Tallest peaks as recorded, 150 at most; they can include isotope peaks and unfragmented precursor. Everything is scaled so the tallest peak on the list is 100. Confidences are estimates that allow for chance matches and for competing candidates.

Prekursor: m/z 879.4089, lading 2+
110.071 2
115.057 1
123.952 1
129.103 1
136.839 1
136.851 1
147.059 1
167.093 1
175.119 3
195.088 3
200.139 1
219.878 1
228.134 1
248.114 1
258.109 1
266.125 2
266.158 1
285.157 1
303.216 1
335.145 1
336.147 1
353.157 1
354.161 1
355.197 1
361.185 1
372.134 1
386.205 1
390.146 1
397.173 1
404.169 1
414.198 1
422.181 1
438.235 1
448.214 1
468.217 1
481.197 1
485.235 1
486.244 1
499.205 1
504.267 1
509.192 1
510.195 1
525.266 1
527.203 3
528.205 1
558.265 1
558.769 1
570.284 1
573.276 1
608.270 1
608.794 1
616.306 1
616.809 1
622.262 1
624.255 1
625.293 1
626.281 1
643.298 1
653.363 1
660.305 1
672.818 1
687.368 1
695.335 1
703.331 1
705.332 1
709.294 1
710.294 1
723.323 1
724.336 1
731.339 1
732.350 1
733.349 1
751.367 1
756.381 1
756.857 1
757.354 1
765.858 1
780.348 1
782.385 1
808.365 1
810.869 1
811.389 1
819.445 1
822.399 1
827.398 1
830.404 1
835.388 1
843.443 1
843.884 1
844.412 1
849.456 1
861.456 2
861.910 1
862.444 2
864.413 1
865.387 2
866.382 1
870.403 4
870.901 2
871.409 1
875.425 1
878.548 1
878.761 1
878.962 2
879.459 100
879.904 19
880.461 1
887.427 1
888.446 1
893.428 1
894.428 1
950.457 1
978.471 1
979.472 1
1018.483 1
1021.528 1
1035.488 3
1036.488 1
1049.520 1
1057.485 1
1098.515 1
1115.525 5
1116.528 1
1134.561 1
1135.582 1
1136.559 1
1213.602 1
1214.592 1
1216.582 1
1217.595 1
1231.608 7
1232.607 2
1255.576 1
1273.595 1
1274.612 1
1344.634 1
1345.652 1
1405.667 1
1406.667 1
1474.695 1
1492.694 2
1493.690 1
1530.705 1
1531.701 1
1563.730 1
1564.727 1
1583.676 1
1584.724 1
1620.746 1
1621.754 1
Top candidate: NLGEAGTPMGVASSSSHR
How sure: very likely
PTMs: none; Elemental formula: C70H116N24O27S; Theoretical neutral mass: 1756.8162 Da; Matched intensity: 15%; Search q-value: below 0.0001; Source protein: HAD-superfamily hydrolase, subfamily IA, variant 3 (Amuc_1509, B2UL57); Residues: 119-136; Neutral mass: 1756.803 Da
Fragment assignments:
ion	m/z
y1	175.12
y4	486.24
y5	573.28
y6	660.31
y7	731.34
y8	830.40
y9	887.43
y10	1018.48
y11	1115.53
y11++	558.27
y12	1216.58
y12++	608.79
y13	1273.60
y14	1344.63
y14++	672.82
y16	1530.71
y16++	765.86
y17++	822.40
b2	228.13
b3	285.16
b4	414.20
b5	485.24
b7	643.30
b12	1098.52
y16-H2O++	756.86
b4-NH3	397.17
b5-NH3	468.22
b7-H2O	625.29
b7-NH3	626.28
b8-NH3	723.32
b14-NH3	1255.58
a2	200.14
a4	386.21
parent-H2O++	870.40
int GEA	258.11
imm. H	110.07
y11++ iso1	558.77
y16-H2O++ iso1	757.35
parent-H2O++ iso1	870.90
parent-H2O++ iso2	871.41
y11 iso1	1116.53
y12 iso1	1217.60
y16 iso1	1531.70

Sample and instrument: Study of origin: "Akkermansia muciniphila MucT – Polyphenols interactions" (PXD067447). The sample was obtained from Akkermansia muciniphila ATCC BAA-835. Sample details: strain: MucT (ATCC BAA-835); material: cells; medium: basal medium; treatment: vehicle control; time: 21 h. The digest was prepared with trypsin. Instrument = Orbitrap Exploris 480; fragmentation = HCD.